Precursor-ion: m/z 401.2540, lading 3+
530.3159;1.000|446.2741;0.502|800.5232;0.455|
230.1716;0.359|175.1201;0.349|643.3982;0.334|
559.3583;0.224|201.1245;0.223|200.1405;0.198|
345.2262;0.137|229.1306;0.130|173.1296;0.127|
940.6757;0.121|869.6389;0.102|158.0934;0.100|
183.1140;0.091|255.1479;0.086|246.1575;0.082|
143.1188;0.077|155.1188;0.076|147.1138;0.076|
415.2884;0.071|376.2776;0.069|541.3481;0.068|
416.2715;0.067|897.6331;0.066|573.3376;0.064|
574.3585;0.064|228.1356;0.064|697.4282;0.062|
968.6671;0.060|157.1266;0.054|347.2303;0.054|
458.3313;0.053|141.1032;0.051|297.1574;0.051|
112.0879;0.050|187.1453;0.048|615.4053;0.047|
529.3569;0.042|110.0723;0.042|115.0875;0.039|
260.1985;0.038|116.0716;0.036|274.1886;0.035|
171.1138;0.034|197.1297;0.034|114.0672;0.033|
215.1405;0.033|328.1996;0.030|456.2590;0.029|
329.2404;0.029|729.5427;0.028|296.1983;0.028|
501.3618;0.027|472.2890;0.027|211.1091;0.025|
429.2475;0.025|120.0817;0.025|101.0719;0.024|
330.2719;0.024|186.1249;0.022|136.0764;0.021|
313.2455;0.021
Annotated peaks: 112.0879 -> imm. R-NH3 | 143.1188 -> int(VA-CO) | 158.0934 -> y1-NH3 | 171.1138 -> int(VA) | 173.1296 -> int(TV-CO) | 175.1201 -> y1 | 183.1140 -> int(TV-H2O) | 187.1453 -> int(LT-CO) | 197.1297 -> int(LT-H2O) | 201.1245 -> int(TV) | 215.1405 -> int(LT) | 229.1306 -> y2-NH3 | 230.1716 -> whole tag | 246.1575 -> y2 | 328.1996 -> y3-NH3 | 330.2719 -> a1 | 345.2262 -> y3 | 415.2884 -> b2 | 429.2475 -> y4-NH3 | 446.2741 -> y4 | 530.3159 -> b3 | 541.3481 -> y5-H2O | 559.3583 -> y5 | 615.4053 -> a4 | 643.3982 -> b4
Peptide call: K(+229.16)GDILTVAR (95%)
Modifications: a TMT 6/10/11-plex tag on K1
Elemental formula: C50[13C]4H97N14[15N]O15
Calculated monoisotopic mass: 1200.7393 Da
Neutral mass: 1200.740 Da
Residues whose order the peaks leave open: K1-G2

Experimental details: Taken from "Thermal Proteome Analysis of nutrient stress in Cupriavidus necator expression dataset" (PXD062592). Sampled organism(s): Cupriavidus necator H16. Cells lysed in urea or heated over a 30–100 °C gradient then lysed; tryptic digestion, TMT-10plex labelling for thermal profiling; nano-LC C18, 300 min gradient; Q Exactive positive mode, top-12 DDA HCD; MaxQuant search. The sample: strain: H16; material: cells. enzyme=trypsin. Which instrument? Q Exactive. Processing: isotope clusters collapsed and converted to charge 1; other peaks left as measured.